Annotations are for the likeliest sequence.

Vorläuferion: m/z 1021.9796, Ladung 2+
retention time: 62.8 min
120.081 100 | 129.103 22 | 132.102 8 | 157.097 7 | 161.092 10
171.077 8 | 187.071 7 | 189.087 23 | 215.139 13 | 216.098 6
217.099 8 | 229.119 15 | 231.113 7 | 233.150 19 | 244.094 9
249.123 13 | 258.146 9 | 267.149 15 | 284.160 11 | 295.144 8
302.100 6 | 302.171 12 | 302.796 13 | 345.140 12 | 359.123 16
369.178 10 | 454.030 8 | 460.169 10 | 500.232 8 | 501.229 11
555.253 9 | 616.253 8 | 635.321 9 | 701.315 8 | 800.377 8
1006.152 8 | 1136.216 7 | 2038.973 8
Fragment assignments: 120.081 (F immonium), 129.103 (a2), 132.102 (y1), 157.097 (b2), 161.092 (internal ST-CO), 171.077 (internal ST-H2O), 187.071 (internal GE), 189.087 (internal ST), 215.139 (y2-H2O), 216.098 (internal TGG), 229.119 (internal DI), 233.150 (y2), 244.094 (internal NE), 258.146 (b3), 267.149 (internal FF-CO), 295.144 (internal FF), 302.100 (internal GED), 302.171 (y3-H2O), 345.140 (internal NET), 359.123 (internal GGED), 501.229 (b6), 616.253 (b7), 800.377 (b9)
Sequences that fit:
1) GVTGGEDIANETGVEFFSTL - 0.90
PTMs: none; Elemental formula: C89H135N21O34; Intensity explained: 72%; Bond coverage: 7 of 19; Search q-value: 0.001; Neutral mass: 2041.945 Da; Residues whose order the peaks leave open: G1-V2, G4-E6, I8-A9, N10-S18

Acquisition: Experimental condition: material: conidial surface peptides (trypsin shaving); medium: potato dextrose agar. Proteolytic enzyme: trypsin. Instrument of acquisition: Q Exactive HF.